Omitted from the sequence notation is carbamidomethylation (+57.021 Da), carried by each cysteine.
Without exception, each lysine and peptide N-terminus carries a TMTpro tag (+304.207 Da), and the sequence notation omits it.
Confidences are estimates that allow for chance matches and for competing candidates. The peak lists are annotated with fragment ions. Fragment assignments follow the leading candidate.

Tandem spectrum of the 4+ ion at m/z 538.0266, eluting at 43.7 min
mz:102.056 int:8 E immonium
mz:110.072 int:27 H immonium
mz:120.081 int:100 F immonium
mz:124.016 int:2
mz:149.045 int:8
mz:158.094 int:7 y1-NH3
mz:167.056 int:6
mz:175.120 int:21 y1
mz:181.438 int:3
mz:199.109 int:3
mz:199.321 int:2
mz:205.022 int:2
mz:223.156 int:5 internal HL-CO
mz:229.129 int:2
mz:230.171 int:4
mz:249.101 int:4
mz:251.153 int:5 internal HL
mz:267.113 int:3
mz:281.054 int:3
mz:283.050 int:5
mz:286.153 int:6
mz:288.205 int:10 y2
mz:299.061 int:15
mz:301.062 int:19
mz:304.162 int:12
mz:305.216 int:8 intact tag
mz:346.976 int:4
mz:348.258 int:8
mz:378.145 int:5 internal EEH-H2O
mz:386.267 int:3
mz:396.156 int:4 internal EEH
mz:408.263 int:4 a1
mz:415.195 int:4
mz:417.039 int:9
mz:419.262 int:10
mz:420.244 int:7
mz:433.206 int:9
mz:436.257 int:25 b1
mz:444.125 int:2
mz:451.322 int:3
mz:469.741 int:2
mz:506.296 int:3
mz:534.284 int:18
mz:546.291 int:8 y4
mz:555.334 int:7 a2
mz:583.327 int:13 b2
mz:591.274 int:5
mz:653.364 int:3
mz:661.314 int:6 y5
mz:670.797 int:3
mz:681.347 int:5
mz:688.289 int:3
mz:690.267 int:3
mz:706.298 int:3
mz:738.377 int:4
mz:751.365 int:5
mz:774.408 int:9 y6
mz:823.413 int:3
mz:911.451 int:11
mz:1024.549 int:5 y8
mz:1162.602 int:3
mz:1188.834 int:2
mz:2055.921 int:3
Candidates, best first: {"MFFEEHLHLDEEIR": "99%"}
PTMs: only the fixed ones; Error: +6.4 ppm; Share of listed intensity explained: 54%; Cleavages seen: 8 of 13; Source protein: Acireductone dioxygenase (Adi1, Q99JT9)

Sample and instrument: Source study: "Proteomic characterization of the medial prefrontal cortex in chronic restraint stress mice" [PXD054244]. Sample species: Mus musculus. Conditions of this sample: material: medial prefrontal cortex. The peptides result from digestion with trypsin. Acquisition was done on Orbitrap Fusion Lumos.